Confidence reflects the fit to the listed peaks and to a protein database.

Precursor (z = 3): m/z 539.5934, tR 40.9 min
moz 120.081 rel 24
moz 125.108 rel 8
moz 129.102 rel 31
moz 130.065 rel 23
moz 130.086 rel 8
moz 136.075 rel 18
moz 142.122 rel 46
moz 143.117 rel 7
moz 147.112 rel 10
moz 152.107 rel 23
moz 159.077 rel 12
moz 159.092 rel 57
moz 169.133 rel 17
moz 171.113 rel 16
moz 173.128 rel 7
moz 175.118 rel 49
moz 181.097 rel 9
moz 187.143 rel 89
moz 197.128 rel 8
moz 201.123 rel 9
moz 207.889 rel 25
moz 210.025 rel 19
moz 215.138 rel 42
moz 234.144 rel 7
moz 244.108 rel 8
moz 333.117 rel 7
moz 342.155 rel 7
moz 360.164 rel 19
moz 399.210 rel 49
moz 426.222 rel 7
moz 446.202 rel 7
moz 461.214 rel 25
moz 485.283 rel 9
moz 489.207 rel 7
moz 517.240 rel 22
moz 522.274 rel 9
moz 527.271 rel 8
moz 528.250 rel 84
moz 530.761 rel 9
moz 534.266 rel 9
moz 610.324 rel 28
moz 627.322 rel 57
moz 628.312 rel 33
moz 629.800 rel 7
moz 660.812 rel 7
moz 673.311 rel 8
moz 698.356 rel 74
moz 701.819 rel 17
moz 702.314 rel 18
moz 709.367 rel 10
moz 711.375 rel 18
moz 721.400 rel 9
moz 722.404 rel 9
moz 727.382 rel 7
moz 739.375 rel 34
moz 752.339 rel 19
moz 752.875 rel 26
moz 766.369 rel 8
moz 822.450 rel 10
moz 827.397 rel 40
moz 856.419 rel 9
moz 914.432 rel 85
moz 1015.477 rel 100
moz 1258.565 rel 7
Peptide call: LTGSGWTSEAVESHR
Confidence: near certain
Mods: none | Elemental formula: C68H105N21O25 | Calculated monoisotopic mass: 1615.7590 Da | Precursor mass error: -0.4 ppm | Intensity explained: 57% | Bond coverage: 12 of 14 | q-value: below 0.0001
Fragment assignments: 143.117 = internal AV-CO | 159.077 = internal TG | 159.092 = immonium W | 171.113 = internal AV | 175.118 = y1 | 187.143 = a2 | 197.128 = b2-H2O | 215.138 = b2 | 244.108 = internal GW | 399.210 = y3 | 528.250 = y4 | 627.322 = y5 | 629.800 = y11++ | 673.311 = y12++ | 698.356 = y6 | 701.819 = y13++ | 702.314 = y13++ isotope | 752.339 = y14++ | 827.397 = y7 | 914.432 = y8 | 1015.477 = y9 | 1258.565 = y11

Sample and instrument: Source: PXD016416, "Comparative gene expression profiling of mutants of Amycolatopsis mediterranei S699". Derived from Amycolatopsis mediterranei S699. Conditions of this sample: material: cells. Digestion of the proteins employed trypsin. MS/MS acquired on Q Exactive.